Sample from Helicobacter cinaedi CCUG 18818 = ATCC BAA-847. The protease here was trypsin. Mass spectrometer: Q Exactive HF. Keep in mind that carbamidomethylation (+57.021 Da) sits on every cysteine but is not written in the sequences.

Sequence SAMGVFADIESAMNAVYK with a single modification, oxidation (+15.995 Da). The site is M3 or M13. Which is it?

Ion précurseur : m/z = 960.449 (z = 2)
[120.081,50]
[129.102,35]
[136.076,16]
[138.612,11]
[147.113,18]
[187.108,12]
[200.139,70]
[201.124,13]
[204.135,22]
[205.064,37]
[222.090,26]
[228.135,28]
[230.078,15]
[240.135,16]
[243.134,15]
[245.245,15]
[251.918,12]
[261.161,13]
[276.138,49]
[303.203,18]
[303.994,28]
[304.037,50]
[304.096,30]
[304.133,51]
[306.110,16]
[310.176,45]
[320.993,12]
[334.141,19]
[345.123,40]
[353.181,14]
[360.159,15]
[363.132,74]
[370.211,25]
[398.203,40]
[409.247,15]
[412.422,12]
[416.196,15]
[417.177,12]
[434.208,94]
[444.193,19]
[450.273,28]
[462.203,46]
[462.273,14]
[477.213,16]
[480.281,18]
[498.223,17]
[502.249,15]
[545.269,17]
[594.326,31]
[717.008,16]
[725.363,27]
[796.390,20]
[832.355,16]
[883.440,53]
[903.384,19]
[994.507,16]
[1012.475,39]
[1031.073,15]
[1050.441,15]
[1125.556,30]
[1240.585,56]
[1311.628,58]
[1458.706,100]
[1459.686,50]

Modified at M3: SAM[Oxidation]GVFADIESAMNAVYK. What is seen for b4 at 363.132, y12 at 1311.628 and y13 at 1458.706 fits M3 and does not fit M13.

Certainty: 0.99
Peak assignments: 120.08 -> Imm-F | 129.10 -> y1-H2O | 136.08 -> Imm-Y | 147.11 -> y1 | 205.06 -> int(M[Oxidation]G) | 243.13 -> int(IE) | 304.13 -> int(M[Oxidation]GV) | 306.11 -> b3 | 310.18 -> y2 | 334.14 -> int(FAD) | 345.12 -> b4-H2O | 363.13 -> b4 | 398.20 -> b5-CH4SO | 409.25 -> y3 | 416.20 -> int(MNAV) | 434.21 -> a5 | 444.19 -> b5-H2O | 462.20 -> b5 | 462.27 -> y4-H2O | 480.28 -> y4 | 498.22 -> y9-NH3(2+) | 545.27 -> b6-CH4SO | 594.33 -> y5 | 725.36 -> y6 | 796.39 -> y7 | 883.44 -> y8 | 1012.48 -> y9 | 1125.56 -> y10 | 1240.59 -> y11 | 1311.63 -> y12 | 1458.71 -> y13